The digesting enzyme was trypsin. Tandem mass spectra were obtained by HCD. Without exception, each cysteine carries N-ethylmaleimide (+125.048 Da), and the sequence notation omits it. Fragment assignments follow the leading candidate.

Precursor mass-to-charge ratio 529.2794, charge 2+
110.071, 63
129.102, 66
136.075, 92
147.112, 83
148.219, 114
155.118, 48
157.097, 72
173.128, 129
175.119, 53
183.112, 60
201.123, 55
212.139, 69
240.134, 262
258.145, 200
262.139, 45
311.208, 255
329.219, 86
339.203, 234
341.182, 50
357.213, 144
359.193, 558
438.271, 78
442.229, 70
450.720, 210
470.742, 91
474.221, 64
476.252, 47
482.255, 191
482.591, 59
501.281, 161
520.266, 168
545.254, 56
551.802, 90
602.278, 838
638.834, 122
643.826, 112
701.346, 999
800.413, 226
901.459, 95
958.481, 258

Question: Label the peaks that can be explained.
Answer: 701.346 y7, 602.278 y6, 359.193 y3, 240.134 b3-H2O, 958.481 y10, 339.203 b4-H2O, 800.413 y8, 258.145 b3, 357.213 b4, 173.128 int(TV-CO), 901.459 y9, 470.742 y10-H2O++, 329.219 a4, 147.112 y1, 438.271 b5-H2O, 157.097 b2, 442.229 y9-H2O++, 129.102 a2, 474.221 y4, 183.112 int(TV-H2O), 545.254 y5, 201.123 int(TV), 341.182 y3-H2O, 262.139 y2

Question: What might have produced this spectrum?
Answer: VGTVVGADPN[Deamidated]K 0.99

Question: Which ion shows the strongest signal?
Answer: m/z 701.346 is y7: the last 7 residues (VGADPNK), charge 1+.